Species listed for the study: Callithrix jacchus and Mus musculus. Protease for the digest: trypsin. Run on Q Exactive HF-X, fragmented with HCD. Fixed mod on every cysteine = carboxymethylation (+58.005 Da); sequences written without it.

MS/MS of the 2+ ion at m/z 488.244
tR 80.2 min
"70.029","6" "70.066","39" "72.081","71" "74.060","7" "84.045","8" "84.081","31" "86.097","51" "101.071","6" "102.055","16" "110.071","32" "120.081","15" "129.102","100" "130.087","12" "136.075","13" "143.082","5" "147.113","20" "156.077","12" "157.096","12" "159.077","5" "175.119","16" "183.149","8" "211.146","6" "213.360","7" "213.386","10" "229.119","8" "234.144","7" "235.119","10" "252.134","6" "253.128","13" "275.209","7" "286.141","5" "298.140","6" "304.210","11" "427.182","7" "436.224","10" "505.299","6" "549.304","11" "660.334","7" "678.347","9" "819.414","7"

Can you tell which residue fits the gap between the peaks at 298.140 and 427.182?
Observed 129.042, residue mass 129.043, matched to glutamate (E).

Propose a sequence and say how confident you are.
[Gln->pyro-Glu]-QSVELCKK
Estimated probability: 0.99
Next best: none found

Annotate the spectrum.
ion	m/z
y1-H2O	129.10
Imm-V	72.08
Imm-L/I	86.10
Imm-K-NH3	84.08
y1	147.11
Imm-E	102.06
y1-NH3	130.09
y4	549.30
y3	436.22
y5	678.35
a1	84.05
b4	427.18
y5-H2O	660.33
y2	275.21
b3	298.14
Imm-Q	101.07

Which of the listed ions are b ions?
b3 and b4.

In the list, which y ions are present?
y1, y2, y3, y4 and y5.

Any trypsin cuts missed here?
1 skipped, after K7.

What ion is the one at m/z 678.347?
Assignment for m/z 678.347: y5, i.e. the last 5 residues (ELCKK), charge 1+.